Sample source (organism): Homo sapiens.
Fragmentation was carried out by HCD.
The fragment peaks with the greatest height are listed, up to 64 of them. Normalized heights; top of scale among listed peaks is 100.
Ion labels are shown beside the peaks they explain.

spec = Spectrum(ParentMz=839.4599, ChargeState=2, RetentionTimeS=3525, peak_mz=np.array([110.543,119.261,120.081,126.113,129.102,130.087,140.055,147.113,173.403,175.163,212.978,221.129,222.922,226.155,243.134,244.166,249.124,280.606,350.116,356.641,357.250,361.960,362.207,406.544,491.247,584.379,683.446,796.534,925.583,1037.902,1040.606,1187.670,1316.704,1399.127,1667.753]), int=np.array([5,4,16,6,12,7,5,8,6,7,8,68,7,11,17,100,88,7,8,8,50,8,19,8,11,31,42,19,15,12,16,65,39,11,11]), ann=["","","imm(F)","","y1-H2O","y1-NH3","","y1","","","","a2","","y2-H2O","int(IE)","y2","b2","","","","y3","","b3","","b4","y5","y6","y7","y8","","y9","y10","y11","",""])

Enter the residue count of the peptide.
Its length is 14 residues.

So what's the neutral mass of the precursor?
The expression (m/z − 1.00728) × 2 evaluates to 1676.905 Da.

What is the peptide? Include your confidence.
  TFIEFDEIVQVLPK (prob. 0.99)

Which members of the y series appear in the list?
y1, y2, y3, y5, y6, y7, y8, y9, y10 and y11.

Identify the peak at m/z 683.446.
The ion y6 gives the peak at m/z 683.446; it corresponds to the last 6 residues (VQVLPK), charge 1+.

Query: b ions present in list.
b2, b3 and b4.

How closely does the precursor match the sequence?
That is an error of +1.6 ppm, since the calculated m/z is 839.4585.